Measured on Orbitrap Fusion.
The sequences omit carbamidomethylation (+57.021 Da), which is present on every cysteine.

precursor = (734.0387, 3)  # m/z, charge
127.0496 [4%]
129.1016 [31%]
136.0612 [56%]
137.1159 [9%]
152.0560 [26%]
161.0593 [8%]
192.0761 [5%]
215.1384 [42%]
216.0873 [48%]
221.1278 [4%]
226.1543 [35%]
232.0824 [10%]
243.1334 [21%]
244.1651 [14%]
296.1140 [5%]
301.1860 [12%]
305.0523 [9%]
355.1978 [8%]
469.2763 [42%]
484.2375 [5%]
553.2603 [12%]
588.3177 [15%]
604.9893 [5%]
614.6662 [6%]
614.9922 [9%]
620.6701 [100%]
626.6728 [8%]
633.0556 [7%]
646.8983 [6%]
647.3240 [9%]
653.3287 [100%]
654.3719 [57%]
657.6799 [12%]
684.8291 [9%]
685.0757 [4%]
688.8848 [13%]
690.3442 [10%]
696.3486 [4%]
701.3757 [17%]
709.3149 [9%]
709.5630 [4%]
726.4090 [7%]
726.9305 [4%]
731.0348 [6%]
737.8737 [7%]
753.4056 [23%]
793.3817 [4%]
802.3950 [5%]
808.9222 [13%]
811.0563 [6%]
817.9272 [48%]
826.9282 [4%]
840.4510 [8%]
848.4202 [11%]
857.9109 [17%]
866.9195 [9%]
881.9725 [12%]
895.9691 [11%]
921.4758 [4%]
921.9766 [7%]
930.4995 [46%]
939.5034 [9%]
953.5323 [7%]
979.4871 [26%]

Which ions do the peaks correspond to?
y2 (244.1651) | y3 (301.1860) | y5 (469.2763) | y8 (726.4090) | y9 (840.4510) | y10 (953.5323) | y13²⁺ (654.3719) | y15²⁺ (802.3950) | y16²⁺ (866.9195) | y18²⁺ (979.4871) | y18³⁺ (653.3287) | y19³⁺ (696.3486) | b2 (243.1334) | y1-H2O (129.1016) | y2-H2O (226.1543) | y4-NH3 (355.1978) | y15-H3PO4²⁺ (753.4056) | y15-H2O²⁺ (793.3817) | y16-H3PO4²⁺ (817.9272) | y17-H3PO4²⁺ (881.9725) | y18-H3PO4²⁺ (930.4995) | b15-NH3²⁺ (857.9109) | a2 (215.1384) | parent-H3PO4³⁺ (701.3757) | int. EPKE (484.2375)

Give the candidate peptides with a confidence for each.
LEPKEES(ph)PTRINGSIPAGPK
Match confidence: secure, 99%